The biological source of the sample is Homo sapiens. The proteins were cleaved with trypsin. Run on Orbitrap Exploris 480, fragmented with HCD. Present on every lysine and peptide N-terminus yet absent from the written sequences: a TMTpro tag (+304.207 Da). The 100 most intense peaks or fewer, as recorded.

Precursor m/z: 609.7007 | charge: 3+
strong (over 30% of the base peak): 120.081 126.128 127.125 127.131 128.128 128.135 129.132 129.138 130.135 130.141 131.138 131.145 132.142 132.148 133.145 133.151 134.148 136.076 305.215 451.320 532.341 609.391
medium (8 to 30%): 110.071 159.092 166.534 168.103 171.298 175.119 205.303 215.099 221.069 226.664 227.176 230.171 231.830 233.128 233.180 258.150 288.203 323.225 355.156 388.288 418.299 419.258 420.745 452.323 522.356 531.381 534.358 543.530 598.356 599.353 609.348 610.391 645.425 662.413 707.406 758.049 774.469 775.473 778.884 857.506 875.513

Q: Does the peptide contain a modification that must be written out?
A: Yes, the peptide carries oxidation on M9.

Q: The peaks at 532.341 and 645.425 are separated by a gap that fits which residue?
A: A residue mass of 113.084, that of leucine or isoleucine (L/I), matches the observed gap of 113.084.

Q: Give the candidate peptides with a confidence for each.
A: NILETLLQM(+15.99)K - 99%

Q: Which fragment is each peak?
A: reporter at 126.128, reporter at 127.125, reporter at 127.131, reporter at 128.128, reporter at 128.135, reporter at 129.132, reporter at 129.138, reporter at 130.135, reporter at 130.141, reporter at 131.138, reporter at 131.145, reporter at 132.142, reporter at 132.148, reporter at 133.145, reporter at 133.151, reporter at 134.148, intact tag at 305.215, b1 at 419.258, y1 at 451.320, y1+i at 452.323, b2 at 532.341, y2-CH4SO at 534.358, y2 at 598.356, b3 at 645.425, y3-CH4SO at 662.413, b4 at 774.469, b4+i at 775.473, b5-H2O at 857.506, b5 at 875.513

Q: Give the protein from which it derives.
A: Small ribosomal subunit protein mS35 (MRPS35, P82673), residues 261 to 270.

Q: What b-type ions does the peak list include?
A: b1, b2, b3, b4 and b5.

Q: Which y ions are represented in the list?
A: y1 and y2.